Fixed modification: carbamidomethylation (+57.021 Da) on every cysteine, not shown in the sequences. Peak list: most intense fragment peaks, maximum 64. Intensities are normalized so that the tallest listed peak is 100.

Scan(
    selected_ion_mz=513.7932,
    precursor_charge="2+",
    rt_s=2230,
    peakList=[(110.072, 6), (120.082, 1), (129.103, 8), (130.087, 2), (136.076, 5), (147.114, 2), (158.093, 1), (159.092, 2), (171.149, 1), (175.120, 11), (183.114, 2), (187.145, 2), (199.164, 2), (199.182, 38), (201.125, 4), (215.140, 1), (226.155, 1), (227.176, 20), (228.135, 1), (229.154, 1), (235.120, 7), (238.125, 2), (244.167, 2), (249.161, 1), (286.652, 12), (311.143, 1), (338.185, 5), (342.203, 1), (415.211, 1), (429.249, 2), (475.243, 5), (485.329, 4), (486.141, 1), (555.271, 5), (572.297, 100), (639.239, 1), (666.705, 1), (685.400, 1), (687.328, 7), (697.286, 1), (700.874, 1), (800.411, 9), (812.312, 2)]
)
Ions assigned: y1 (175.120); y2 (338.185); y3 (475.243); y4 (572.297); y4++ (286.652); y5 (687.328); y6 (800.411); b2 (227.176); y1-NH3 (158.093); y4-NH3 (555.271); a2 (199.182); int. PH (235.120); int. LLD (342.203); imm H (110.072); imm Y (136.076)
Likeliest peptide: LLLDPHYR
Confidence: near certain
PTMs: none | Calculated mass: 1025.5658 Da | Mass error: +5.9 ppm | Share of listed intensity explained: 81% | Bond coverage: 6 of 7 | Protein: Phosphatidylinositol-3-phosphate phosphatase MTMR7 (MTMR7, Q9Y216) | Residues: 354-361 | Species: Homo sapiens | Observed mass: 1025.572 Da

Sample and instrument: The sample is from Homo sapiens. Note that fragmentation was by HCD.